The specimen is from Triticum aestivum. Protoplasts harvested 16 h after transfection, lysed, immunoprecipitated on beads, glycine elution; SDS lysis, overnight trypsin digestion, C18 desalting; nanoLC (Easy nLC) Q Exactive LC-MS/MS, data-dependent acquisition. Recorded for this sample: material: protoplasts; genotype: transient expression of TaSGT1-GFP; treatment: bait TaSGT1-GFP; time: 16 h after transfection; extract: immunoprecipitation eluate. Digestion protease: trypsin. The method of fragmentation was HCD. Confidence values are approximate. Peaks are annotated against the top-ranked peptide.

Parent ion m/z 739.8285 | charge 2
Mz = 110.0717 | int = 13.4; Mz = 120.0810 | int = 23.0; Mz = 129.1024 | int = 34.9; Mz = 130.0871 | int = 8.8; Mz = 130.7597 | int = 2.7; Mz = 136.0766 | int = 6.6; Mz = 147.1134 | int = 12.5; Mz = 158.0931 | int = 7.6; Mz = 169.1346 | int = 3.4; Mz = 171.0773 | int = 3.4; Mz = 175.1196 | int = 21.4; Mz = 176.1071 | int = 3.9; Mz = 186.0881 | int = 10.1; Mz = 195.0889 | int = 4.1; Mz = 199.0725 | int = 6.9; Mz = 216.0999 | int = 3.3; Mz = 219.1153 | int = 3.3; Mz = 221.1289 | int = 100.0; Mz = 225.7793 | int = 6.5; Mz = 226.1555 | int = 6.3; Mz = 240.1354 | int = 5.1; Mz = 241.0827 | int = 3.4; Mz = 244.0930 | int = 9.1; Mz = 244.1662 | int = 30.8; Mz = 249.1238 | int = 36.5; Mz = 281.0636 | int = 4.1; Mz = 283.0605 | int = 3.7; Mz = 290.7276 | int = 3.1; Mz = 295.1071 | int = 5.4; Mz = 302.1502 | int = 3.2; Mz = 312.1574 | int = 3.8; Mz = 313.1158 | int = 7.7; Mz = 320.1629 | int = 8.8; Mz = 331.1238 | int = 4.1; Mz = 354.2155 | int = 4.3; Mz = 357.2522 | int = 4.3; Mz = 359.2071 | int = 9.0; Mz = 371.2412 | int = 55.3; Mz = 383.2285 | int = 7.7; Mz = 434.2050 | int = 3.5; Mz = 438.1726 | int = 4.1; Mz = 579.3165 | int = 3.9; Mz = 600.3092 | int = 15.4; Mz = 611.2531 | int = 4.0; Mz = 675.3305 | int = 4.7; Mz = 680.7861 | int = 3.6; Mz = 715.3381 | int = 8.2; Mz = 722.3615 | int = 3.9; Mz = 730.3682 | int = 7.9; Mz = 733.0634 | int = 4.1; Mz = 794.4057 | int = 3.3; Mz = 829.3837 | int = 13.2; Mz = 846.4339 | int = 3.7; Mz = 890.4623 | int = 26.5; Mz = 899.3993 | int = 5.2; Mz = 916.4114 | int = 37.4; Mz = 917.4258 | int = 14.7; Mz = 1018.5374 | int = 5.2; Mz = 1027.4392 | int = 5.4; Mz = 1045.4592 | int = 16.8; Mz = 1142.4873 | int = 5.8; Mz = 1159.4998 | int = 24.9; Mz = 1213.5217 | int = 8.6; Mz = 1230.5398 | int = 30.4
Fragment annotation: {"175.12": "y1+", "371.24": "y3+", "600.31": "y5+", "715.34": "y6+", "829.38": "y7+", "916.41": "y8+", "1045.46": "y9+", "1159.50": "y10+", "1230.54": "y11+", "249.12": "b2+", "320.16": "b3+", "434.21": "b4+", "158.09": "y1-NH3+", "354.22": "y3-NH3+", "1027.44": "y9-H2O+", "1213.52": "y11-NH3+", "302.15": "b3-H2O+", "221.13": "a2+", "186.09": "int(AN)", "216.10": "int(NE-CO)", "219.12": "int(FA)", "244.09": "int(NE)", "312.16": "int(DPV)", "313.12": "int(NES-H2O)", "331.12": "int(NES)", "120.08": "immonium F"}
Top candidate: TFANESNDNDPVR, firm
Theoretical neutral mass: 1477.6433 Da
Precursor error: -0.6 ppm
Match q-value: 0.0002
Measured neutral mass: 1477.642 Da
Order not shown by the fragments: T1-F2, N9-D10, P11-V12